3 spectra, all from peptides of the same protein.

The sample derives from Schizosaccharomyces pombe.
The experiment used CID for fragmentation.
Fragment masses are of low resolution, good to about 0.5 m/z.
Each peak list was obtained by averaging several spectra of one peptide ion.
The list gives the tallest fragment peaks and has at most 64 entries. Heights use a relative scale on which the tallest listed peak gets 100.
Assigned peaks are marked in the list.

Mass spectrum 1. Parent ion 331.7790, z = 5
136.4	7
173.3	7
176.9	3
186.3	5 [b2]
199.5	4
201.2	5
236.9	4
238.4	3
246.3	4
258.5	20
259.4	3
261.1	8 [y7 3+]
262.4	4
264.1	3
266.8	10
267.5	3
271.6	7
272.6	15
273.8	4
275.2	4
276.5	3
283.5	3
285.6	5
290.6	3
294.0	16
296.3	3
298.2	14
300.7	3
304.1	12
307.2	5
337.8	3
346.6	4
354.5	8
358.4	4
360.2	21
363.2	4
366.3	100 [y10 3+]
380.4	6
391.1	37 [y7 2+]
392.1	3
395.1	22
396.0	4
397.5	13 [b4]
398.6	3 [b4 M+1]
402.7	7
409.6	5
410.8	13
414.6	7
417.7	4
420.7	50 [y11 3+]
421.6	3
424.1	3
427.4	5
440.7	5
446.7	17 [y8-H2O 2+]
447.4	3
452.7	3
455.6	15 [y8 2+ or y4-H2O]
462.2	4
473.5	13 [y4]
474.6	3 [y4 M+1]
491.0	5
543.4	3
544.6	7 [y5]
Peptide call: KGPNYDAEHVAAVRK, fairly high

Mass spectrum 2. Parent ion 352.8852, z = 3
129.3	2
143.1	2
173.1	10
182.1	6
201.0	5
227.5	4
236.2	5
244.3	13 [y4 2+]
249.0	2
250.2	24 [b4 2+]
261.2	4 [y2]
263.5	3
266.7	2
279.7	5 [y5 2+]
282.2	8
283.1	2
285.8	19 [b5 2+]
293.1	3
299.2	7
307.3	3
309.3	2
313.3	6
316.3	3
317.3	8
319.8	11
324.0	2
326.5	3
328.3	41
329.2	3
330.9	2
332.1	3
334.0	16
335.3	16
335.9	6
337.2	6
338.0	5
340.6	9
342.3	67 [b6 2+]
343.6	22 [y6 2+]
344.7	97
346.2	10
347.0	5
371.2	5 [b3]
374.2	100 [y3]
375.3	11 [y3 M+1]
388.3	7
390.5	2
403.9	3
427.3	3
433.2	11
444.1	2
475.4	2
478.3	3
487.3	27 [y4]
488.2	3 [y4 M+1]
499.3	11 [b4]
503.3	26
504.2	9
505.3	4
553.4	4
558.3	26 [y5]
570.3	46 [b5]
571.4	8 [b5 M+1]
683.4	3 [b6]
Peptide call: KEIQAILNK, high

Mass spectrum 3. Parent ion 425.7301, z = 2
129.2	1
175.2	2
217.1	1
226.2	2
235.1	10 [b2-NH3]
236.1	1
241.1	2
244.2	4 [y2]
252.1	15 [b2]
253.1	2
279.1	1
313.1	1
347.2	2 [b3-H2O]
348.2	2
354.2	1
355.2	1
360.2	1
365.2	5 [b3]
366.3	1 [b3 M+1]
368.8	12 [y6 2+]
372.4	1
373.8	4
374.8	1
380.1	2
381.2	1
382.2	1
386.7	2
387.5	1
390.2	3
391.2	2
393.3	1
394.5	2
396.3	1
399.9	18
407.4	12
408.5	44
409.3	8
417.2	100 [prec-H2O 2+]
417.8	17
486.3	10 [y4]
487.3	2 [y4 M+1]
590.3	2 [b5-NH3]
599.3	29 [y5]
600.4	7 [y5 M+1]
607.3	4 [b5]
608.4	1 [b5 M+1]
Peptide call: NHLNQPK, high

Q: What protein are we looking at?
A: Phospho-2-dehydro-3-deoxyheptonate aldolase, tyrosine-inhibited (aro4, Q9UT09).

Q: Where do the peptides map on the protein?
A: KEIQAILNK (53-61), KGPNYDAEHVAAVRK (250-264), NHLNQPK (287-293).

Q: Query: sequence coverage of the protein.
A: 31 of the 372 residues, or 8%.